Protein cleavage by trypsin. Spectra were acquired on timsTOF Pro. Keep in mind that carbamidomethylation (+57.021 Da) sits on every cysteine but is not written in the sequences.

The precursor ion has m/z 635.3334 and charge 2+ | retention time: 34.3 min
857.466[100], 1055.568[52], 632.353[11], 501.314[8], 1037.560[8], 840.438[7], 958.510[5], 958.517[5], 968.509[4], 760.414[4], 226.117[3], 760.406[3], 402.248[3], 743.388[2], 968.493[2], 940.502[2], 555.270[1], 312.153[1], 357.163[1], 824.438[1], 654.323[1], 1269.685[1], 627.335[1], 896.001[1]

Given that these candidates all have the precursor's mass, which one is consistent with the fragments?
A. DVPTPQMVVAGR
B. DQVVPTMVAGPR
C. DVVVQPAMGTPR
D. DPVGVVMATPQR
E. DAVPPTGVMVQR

Answer: A

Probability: 99%
Fragment assignments: 226.12 [internal-PQ], 312.15 [b3], 402.25 [y4], 501.31 [y5], 632.35 [y6], 743.39 [y7-NH3], 760.41 [y7], 840.44 [y8-NH3], 857.47 [y8], 940.50 [y9-H2O], 958.52 [y9], 1037.56 [y10-H2O], 1055.57 [y10]